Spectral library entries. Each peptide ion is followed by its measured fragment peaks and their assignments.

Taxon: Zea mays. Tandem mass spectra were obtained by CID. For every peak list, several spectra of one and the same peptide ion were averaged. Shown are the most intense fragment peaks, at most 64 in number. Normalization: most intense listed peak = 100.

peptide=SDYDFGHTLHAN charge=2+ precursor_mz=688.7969
(341.151,15%) <y3+>,
(366.122,7%) <b3+>,
(394.119,5%) <int. DYD>,
(448.715,10%) <y8++>,
(454.233,10%) <y4+>,
(481.149,39%) <b4+>,
(486.213,6%),
(506.227,10%) <y9++>,
(518.275,6%),
(522.225,12%),
(546.269,8%),
(555.279,26%) <y5+>,
(564.239,6%),
(573.244,23%),
(579.242,10%) <y10-NH3++>,
(587.243,42%) <b10++>,
(587.752,70%) <y10++>,
(600.219,6%) <a5+>,
(608.763,12%),
(613.753,7%) <b11-H2O++>,
(617.304,13%),
(622.762,33%) <b11++>,
(628.216,8%) <b5+>,
(631.763,13%),
(645.272,12%) <y11++>,
(650.263,7%),
(671.272,4%),
(679.781,32%) <parent-H2O++>,
(680.278,47%) <parent-NH3++>,
(690.878,28%),
(692.335,26%) <y6+>,
(749.357,72%) <y7+>,
(794.300,15%) <a7+>,
(808.356,7%),
(809.371,4%),
(822.293,13%) <b7+>,
(832.430,100%),
(879.397,10%) <y8-NH3+>,
(896.422,31%) <y8+>,
(923.336,14%) <b8+>,
(1008.423,3%) <a9+>,
(1011.449,29%) <y9+>,
(1018.411,11%) <b9-H2O+>,
(1036.421,24%) <b9+>,
(1145.474,6%) <a10+>,
(1173.475,7%) <b10+>,
(1174.502,11%) <y10+>
Confidence: almost certain

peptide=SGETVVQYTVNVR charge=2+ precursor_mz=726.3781
(274.097,9%) <b3+>,
(357.133,20%) <b4-H2O+>,
(375.145,21%) <b4+>,
(388.224,9%) <y3+>,
(428.206,9%),
(438.191,7%),
(446.216,15%) <a5+>,
(456.202,42%) <b5-H2O+>,
(474.212,34%) <b5+>,
(487.293,11%) <y4+>,
(545.285,8%) <a6+>,
(555.268,14%) <b6-H2O+>,
(573.279,23%) <b6+>,
(588.337,36%) <y5+>,
(590.318,8%),
(683.324,5%) <b7-H2O+>,
(701.336,15%) <b7+>,
(717.358,12%) <parent-H2O++>,
(717.859,12%) <parent-NH3++>,
(718.351,7%) <parent-NH3++ iso1>,
(751.399,69%) <y6+>,
(862.430,9%) <y7-NH3+>,
(864.399,8%) <b8+>,
(879.455,99%) <y7+>,
(961.499,8%) <y8-NH3+>,
(978.523,100%) <y8+>,
(1077.589,19%) <y9+>,
(1178.637,7%) <y10+>
Confidence: almost certain

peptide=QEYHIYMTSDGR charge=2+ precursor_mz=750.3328
(228.102,4%),
(290.109,7%),
(347.160,4%) <y3+>,
(375.169,4%),
(381.174,4%),
(387.158,3%),
(417.241,15%),
(421.167,6%) <b3+>,
(460.173,5%),
(478.182,4%),
(501.754,7%),
(513.200,3%),
(514.207,6%),
(526.774,5%),
(535.237,8%) <y5+>,
(540.211,6%) <b4-H2O+>,
(540.242,10%) <y9++>,
(541.200,8%) <b4-NH3+>,
(546.281,13%),
(558.221,18%) <b4+>,
(596.293,4%),
(611.333,4%),
(615.802,4%),
(616.297,6%),
(621.770,19%) <y10++>,
(624.812,9%),
(643.304,4%) <a5+>,
(653.291,6%) <b5-H2O+>,
(654.278,8%) <b5-NH3+>,
(659.322,6%),
(659.369,14%),
(660.361,13%),
(666.274,15%) <y6+>,
(667.825,4%),
(668.321,12%),
(671.304,17%) <b5+>,
(686.291,5%) <y11++>,
(693.275,4%),
(719.830,4%),
(731.845,4%),
(732.810,9%),
(740.344,9%),
(740.848,26%),
(741.318,58%) <parent-H2O++>,
(741.383,4%),
(741.810,100%) <parent-NH3++>,
(753.872,8%),
(787.418,13%),
(788.421,16%),
(788.426,15%),
(804.320,5%),
(817.342,10%) <b6-NH3+>,
(829.338,44%) <y7+>,
(834.370,6%) <b6+>,
(915.481,11%),
(942.419,23%) <y8+>,
(1002.510,13%),
(1003.512,16%),
(1073.501,4%),
(1079.475,12%) <y9+>,
(1089.539,13%),
(1248.612,5%),
(1251.498,4%),
(1335.645,4%)
Confidence: almost certain

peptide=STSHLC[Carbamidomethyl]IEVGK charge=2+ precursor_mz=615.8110
(225.097,33%),
(282.086,20%),
(303.206,21%) <y3+>,
(385.177,21%) <a4+>,
(394.144,36%),
(395.163,18%) <b4-H2O+>,
(396.707,19%),
(403.163,17%) <int. C[Carbamidomethyl]IE>,
(409.172,23%),
(413.174,81%) <b4+>,
(449.744,21%),
(450.715,21%),
(478.254,20%) <y8++>,
(478.750,21%) <y8++ iso1>,
(498.263,42%) <a5+>,
(502.747,42%),
(505.224,20%) <b9-H2O++>,
(512.759,23%) <y9-H2O++>,
(521.760,58%) <y9++>,
(526.265,29%) <b5+>,
(557.259,19%),
(557.810,23%),
(561.291,94%),
(573.271,18%),
(574.767,36%),
(575.265,43%),
(578.336,22%),
(583.317,17%),
(597.786,17%),
(606.808,55%) <parent-H2O++>,
(653.297,31%),
(686.290,67%) <b6+>,
(698.348,52%),
(705.353,49%) <y6+>,
(709.360,21%),
(718.354,40%),
(743.320,17%),
(746.304,21%),
(748.367,20%),
(752.362,25%),
(789.383,36%),
(798.400,22%),
(799.374,71%) <b7+>,
(803.368,29%),
(818.441,75%) <y7+>,
(823.371,28%),
(830.380,19%),
(839.376,18%),
(839.410,36%),
(870.404,18%),
(882.441,34%),
(903.366,20%),
(904.481,21%),
(915.453,28%),
(920.440,69%),
(928.410,100%) <b8+>,
(941.503,25%),
(955.489,60%) <y8+>,
(970.470,19%),
(991.461,37%),
(1004.484,46%),
(1028.471,19%),
(1031.518,21%),
(1084.509,18%) <b10+>
Confidence: almost certain

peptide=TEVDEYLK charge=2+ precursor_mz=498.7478
(215.098,12%),
(233.160,9%),
(256.128,8%),
(258.101,9%),
(260.187,9%),
(260.198,10%) <y2+>,
(284.178,6%),
(295.176,5%),
(345.146,8%),
(357.172,5%),
(399.185,5%),
(408.132,11%) <int. DEY>,
(412.246,5%),
(423.254,11%) <y3+>,
(424.239,10%),
(427.178,7%) <b4-H2O+>,
(434.187,7%),
(456.169,5%),
(456.314,4%),
(459.289,14%),
(479.207,16%),
(495.163,6%),
(507.199,7%) <int. VDEY>,
(521.212,4%) <int. DEYL>,
(524.246,7%),
(534.274,7%) <y4-H2O+>,
(535.284,6%),
(552.285,10%) <y4+>,
(572.377,13%),
(583.334,12%),
(599.305,5%),
(600.201,4%),
(608.240,6%),
(615.287,5%),
(636.235,4%),
(640.317,7%),
(649.310,6%) <y5-H2O+>,
(654.406,6%),
(667.317,37%) <y5+>,
(669.391,5%),
(671.438,17%),
(683.345,9%),
(688.357,5%),
(693.283,6%),
(695.304,4%),
(716.357,7%),
(722.340,5%),
(735.377,5%),
(739.400,5%),
(749.322,6%),
(751.344,5%),
(757.367,6%),
(764.435,6%),
(766.389,100%) <y6+>,
(776.380,4%),
(801.447,4%),
(824.437,5%),
(849.453,4%),
(857.489,27%),
(877.418,9%) <y7-H2O+>,
(885.523,8%),
(895.428,29%) <y7+>,
(922.416,4%),
(928.532,8%)
Confidence: almost certain